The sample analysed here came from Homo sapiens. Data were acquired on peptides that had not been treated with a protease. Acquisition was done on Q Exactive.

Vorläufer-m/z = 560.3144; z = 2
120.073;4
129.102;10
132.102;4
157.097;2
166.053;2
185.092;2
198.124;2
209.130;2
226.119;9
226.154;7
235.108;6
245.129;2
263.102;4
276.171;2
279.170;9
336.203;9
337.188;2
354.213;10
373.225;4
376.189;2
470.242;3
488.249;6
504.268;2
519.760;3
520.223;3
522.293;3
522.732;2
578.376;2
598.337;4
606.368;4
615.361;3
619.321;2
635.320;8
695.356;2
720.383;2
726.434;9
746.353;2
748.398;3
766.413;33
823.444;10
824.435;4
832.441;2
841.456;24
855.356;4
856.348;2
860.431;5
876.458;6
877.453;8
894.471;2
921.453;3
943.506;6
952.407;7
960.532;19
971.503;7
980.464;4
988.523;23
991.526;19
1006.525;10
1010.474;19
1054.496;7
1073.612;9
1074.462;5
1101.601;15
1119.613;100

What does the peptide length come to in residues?
9 amino acid residues.

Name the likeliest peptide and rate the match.
KPQPFKDFL, probability 99%

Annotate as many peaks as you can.
precursor (1119.613); y6 (766.413); b7 (841.456); b8 (988.523); y8 (991.526); a8 (960.532); b7-H2O (823.444); b3 (354.213); b6 (726.434); b3-H2O (336.203); y2 (279.170); int. PFKDF (635.320); b8-NH3 (971.503); b2 (226.154); int. PFKD (488.249); y7-H2O (876.458); int. PFK (373.225); b5 (598.337); b7-NH3 (824.435); y1 (132.102); y4 (522.293); y6-H2O (748.398); int. PQPF (470.242); y7 (894.471); b3-NH3 (337.188); b2-NH3 (209.130); y3-H2O (376.189)